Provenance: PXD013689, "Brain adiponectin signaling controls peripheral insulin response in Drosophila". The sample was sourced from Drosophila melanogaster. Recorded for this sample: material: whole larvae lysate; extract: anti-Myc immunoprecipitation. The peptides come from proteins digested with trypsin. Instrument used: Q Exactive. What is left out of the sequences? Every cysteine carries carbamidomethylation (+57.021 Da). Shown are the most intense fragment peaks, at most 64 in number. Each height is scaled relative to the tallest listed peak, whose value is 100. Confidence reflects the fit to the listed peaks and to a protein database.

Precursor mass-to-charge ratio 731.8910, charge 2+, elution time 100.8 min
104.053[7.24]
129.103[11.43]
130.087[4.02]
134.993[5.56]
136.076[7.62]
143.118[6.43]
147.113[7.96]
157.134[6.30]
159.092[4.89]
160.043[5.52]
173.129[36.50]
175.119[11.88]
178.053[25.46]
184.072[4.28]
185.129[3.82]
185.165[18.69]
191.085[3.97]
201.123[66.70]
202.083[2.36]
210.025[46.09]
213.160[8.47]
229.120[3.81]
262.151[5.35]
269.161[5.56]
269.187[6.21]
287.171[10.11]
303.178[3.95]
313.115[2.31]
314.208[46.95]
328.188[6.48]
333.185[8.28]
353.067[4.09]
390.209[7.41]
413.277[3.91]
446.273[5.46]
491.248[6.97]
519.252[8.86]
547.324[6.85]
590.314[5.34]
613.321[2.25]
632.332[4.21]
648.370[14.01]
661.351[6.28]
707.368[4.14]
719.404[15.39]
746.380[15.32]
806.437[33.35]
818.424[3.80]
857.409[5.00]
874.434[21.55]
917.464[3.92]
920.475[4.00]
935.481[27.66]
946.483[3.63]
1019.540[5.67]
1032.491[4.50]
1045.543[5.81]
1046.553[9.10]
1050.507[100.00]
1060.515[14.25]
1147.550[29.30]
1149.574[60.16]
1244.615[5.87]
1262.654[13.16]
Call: SLLVDESATTLASR - 0.99
Mods: none
Chemical formula: C61H107N17O24
Monoisotopic mass: 1461.7675 Da
Error: -0.0 ppm
Matched intensity: 59%
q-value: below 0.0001
Species: Drosophila melanogaster
Neutral mass: 1461.767 Da
Residues the ladder does not order: S1-L2
Annotation: 175.119 = y1 | 262.151 = y2 | 333.185 = y3 | 446.273 = y4 | 547.324 = y5 | 648.370 = y6 | 719.404 = y7 | 806.437 = y8 | 935.481 = y9 | 1050.507 = y10 | 1149.574 = y11 | 1262.654 = y12 | 201.123 = b2 | 314.208 = b3 | 413.277 = b4 | 917.464 = y9-H2O | 1032.491 = y10-H2O | 173.129 = a2 | 157.134 = int LA-CO | 185.129 = int LA | 185.165 = int LV-CO | 213.160 = int LV | 328.188 = int LVD